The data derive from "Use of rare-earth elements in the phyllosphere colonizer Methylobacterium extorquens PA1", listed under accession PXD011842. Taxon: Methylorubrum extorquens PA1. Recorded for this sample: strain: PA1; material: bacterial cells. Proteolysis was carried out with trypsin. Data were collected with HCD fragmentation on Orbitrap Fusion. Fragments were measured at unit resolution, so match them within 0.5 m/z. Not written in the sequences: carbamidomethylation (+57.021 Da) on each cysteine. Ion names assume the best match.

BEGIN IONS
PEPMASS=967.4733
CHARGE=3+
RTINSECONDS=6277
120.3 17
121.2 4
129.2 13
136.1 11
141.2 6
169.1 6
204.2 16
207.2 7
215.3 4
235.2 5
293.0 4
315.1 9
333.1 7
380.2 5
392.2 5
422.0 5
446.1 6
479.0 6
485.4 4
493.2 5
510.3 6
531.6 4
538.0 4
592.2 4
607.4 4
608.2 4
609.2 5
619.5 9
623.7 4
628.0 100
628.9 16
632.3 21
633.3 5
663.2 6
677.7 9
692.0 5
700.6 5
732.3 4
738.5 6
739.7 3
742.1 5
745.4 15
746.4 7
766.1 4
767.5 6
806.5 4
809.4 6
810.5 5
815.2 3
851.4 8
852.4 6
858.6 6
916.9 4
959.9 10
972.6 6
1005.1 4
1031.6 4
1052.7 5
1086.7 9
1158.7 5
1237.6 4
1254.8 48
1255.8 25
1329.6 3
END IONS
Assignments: 120.3 [Imm-F], 129.2 [y1-H2O], 136.1 [Imm-Y], 204.2 [y2], 315.1 [y3-H2O], 333.1 [y3], 592.2 [b5-NH3], 609.2 [b5], 628.0 [y12^2], 632.3 [y6], 633.3 [y6 isotope], 677.7 [y13^2], 738.5 [b6], 745.4 [y7], 746.4 [y7 isotope], 851.4 [b7], 858.6 [y8], 972.6 [y9], 1086.7 [y10], 1237.6 [y12-NH3], 1254.8 [y12], 1255.8 [y12 isotope], 1329.6 [b11]
Top hit: GMKEYELSFEDFAVPANNLLGEIEGK, probability 99%
PTMs: none | Chemical formula: C130H198N30O43S | Error: +1.1 ppm | Share of listed intensity explained: 62% | Bonds covered: 13 of 25 | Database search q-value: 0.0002 | Stretches of unproven order: G1-Y5, S8-D11, F12-A13, P15-A16, G21-I23, G25-K26